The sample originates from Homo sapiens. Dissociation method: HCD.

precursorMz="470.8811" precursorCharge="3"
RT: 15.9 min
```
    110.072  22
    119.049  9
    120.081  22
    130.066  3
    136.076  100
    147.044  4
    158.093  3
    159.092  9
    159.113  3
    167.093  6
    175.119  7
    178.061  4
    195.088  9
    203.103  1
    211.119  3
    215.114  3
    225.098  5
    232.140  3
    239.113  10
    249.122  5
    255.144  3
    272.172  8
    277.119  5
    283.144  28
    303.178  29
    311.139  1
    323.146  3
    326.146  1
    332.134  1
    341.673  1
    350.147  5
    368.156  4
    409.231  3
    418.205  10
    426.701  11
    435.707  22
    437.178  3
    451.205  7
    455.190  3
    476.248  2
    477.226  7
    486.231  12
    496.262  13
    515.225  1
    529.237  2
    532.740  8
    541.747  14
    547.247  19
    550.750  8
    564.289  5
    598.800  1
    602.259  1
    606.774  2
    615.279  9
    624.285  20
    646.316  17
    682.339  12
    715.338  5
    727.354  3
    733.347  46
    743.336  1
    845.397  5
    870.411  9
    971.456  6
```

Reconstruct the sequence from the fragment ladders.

With a charge of 3+, the precursor at m/z 470.8811 amounts to 1409.621 Da as a neutral molecule.

The y series goes from the C-terminus, and its starting value is water plus a proton (19.018):
y1 175.119: +156.101 = R
y2 232.140: +57.021 = G
y3 303.178: +71.038 = A
y4 418.205: +115.027 = D
y5 547.247: +129.042 = E
y6 646.316: +99.069 = V
y7 733.347: +87.031 = S
y8 870.411: +137.064 = H
y9 971.456: +101.045 = T
Gap between the last y ion and the whole peptide (MH+): 439.17 = residues not identified by this step

Together the steps give <439.17>THSVEDAGR, with each open stretch written as its mass.

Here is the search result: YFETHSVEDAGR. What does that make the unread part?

The gap of 439.17 is YFE, calculated 439.174.
Its calculated mass is 1409.621 Da, and the precursor gives 1409.621.

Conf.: firm
Fragment assignments:
110.072: H immonium
120.081: F immonium
136.076: Y immonium
158.093: y1-NH3
175.119: y1
211.119: internal TH-CO
215.114: y2-NH3
225.098: internal HS
232.140: y2
239.113: internal TH
249.122: internal FE-CO
277.119: internal FE
283.144: a2
303.178: y3
311.139: b2
326.146: internal THS
350.147: internal ETH-H2O
368.156: internal ETH
418.205: y4
426.701: y8-H2O 2+
435.707: y8 2+
455.190: internal ETHS
477.226: y9-H2O 2+
486.231: y9 2+
515.225: internal FETH
529.237: y5-H2O
541.747: y10-H2O 2+
547.247: y5
550.750: y10 2+
615.279: y11-H2O 2+
624.285: y11 2+
646.316: y6
715.338: y7-H2O
733.347: y7
870.411: y8
971.456: y9